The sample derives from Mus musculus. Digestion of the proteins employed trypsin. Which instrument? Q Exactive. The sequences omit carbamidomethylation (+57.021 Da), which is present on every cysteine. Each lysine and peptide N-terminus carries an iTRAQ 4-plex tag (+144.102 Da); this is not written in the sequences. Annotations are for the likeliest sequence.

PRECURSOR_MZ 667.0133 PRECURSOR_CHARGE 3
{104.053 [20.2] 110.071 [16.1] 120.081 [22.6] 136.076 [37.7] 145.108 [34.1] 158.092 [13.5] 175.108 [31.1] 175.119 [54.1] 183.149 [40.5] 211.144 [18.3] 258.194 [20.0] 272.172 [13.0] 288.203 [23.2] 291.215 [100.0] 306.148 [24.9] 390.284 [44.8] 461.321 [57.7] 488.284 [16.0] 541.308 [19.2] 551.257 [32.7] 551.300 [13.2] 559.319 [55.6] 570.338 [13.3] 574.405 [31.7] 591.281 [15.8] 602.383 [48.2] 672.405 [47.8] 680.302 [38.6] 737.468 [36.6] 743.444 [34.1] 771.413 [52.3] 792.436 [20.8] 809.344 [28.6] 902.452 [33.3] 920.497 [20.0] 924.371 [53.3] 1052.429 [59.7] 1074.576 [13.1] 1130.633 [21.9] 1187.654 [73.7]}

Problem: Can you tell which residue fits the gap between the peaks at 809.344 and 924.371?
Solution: The spacing comes out at 115.027. That corresponds to aspartate (D), residue mass 115.027.

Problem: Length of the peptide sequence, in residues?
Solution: Its length is 15 residues.

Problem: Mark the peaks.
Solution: Y immonium at 136.076 | tag ion at 145.108 | y1 at 291.215 | y2 at 390.284 | y3 at 461.321 | b4 at 551.257 | y4 at 574.405 | b5 at 680.302 | y5 at 737.468 | b6 at 809.344 | b7 at 924.371 | b8 at 1052.429

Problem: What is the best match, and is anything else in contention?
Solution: YGGEEEDQPIYLAVK
Chance of being right: 99%
Could also be: none

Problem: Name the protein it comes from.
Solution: Neudesin (Nenf, Q9CQ45), residues 54 to 68.

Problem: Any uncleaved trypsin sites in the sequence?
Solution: Zero.

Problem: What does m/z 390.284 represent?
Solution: Ion: y2. m/z: 390.284. Corresponds to the last 2 residues (VK), charge 1+.

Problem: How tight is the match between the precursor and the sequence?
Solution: The calculated m/z comes out at 667.0136, for an error of -0.4 ppm.